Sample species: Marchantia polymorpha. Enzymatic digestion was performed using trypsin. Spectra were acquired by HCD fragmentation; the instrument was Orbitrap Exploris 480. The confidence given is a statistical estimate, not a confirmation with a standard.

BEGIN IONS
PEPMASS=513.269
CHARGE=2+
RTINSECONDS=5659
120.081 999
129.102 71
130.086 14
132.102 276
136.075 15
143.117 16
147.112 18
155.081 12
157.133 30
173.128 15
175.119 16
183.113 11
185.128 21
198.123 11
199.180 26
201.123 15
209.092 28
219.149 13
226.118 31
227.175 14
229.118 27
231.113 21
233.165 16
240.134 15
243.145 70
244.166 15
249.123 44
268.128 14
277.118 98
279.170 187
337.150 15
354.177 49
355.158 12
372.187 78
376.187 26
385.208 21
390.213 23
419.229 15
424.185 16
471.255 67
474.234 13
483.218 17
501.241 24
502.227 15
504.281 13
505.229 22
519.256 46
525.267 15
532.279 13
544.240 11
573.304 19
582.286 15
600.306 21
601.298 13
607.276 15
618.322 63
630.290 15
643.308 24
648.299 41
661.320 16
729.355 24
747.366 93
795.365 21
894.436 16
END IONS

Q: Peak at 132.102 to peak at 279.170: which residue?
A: That is a gap of 147.068, so it matches phenylalanine (F) (residue mass 147.068).

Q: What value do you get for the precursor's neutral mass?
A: From (m/z − 1.00728) × 2 we get 1024.523 Da.

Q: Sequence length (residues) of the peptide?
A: Length: 8 residues.

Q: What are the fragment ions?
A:
132.102 → y1
279.170 → y2
243.145 → b2
372.187 → b3
471.255 → b4
618.322 → b5
747.366 → b6
894.436 → b7
226.118 → b2-17
354.177 → b3-18
355.158 → b3-17
601.298 → b5-17
729.355 → b6-18
201.123 → internal EV-28
229.118 → internal EV
249.123 → internal FE-28
277.118 → internal FE
376.187 → internal EVF
424.185 → internal FEF
504.281 → internal KEVF
505.229 → internal EVFE
120.081 → imm(F)

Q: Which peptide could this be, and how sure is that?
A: NKEVFEFL
Confidence: confident, 99%